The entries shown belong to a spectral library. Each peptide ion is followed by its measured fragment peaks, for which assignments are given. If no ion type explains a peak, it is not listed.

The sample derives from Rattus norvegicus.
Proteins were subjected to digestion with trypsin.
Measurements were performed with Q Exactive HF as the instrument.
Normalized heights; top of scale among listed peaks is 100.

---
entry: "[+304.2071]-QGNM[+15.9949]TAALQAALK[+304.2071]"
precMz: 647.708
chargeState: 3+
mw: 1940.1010
peaks:
  157.13: 6  # internal AL-CO
  172.11: 3  # internal QA-CO
  185.13: 4  # internal AL
  200.10: 6  # internal QA
  242.15: 10  # internal LQ
  244.13: 2  # internal TAA
  271.14: 4  # internal QAA
  305.21: 24  # intact tag
  313.19: 7  # internal ALQ
  384.22: 3  # internal AALQ
  433.27: 12  # b1
  451.32: 100  # y1
  490.29: 5  # b2
  564.40: 63  # y2
  604.34: 23  # b3
  635.44: 54  # y3
  687.37: 3  # b4-CH4SO
  706.48: 47  # y4
  751.37: 53  # b4
  788.42: 5  # b5-CH4SO
  817.51: 12  # y5-NH3
  824.43: 7  # a5
  834.41: 58  # b5-H2O
  834.54: 17  # y5
  852.42: 35  # b5
  859.46: 9  # b6-CH4SO
  895.46: 4  # a6
  905.45: 74  # b6-H2O
  923.46: 50  # b6
  930.50: 14  # b7-CH4SO
  947.62: 5  # y6
  966.50: 4  # a7
  977.47: 6  # b7-NH3
  994.49: 84  # b7
  1018.66: 4  # y7
  1043.58: 6  # b8-CH4SO
  1107.58: 19  # b8
  1242.68: 6  # b10-CH4SO
  1306.67: 16  # b10
Estimated confidence: very strong

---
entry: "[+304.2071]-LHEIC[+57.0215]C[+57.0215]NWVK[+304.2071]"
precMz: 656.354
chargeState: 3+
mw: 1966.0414
peaks:
  110.07: 23  # imm(H)
  159.09: 11  # imm(W)
  267.11: 2  # internal HE
  274.12: 2  # internal IC[+57.0215]
  275.08: 4  # internal C[+57.0215]N
  305.21: 7  # intact tag
  321.07: 4  # internal C[+57.0215]C[+57.0215]
  360.22: 1  # y3-NH3(2+)
  380.19: 1  # internal HEI
  390.30: 5  # a1
  418.30: 29  # b1
  435.11: 6  # internal C[+57.0215]C[+57.0215]N
  451.32: 64  # y1
  461.16: 2  # internal C[+57.0215]NW
  527.36: 11  # a2
  550.39: 45  # y2
  555.36: 51  # b2
  607.78: 1  # b7-NH3(2+)
  621.19: 1  # internal C[+57.0215]C[+57.0215]NW
  684.40: 100  # b3
  736.47: 15  # y3
  769.49: 16  # a4
  797.48: 40  # b4
  833.49: 2  # y4-NH3
  850.51: 9  # y4
  929.52: 12  # a5
  957.51: 22  # b5
  993.51: 2  # y5-NH3
  1010.54: 5  # y5
  1089.55: 8  # a6
  1117.55: 8  # b6
  1153.54: 2  # y6-NH3
  1170.57: 3  # y6
  1203.59: 5  # a7
  1231.59: 18  # b7
  1389.67: 3  # a8
  1400.64: 1  # b8-NH3
  1417.67: 3  # b8
  1532.73: 1  # y9-NH3
Estimated confidence: very strong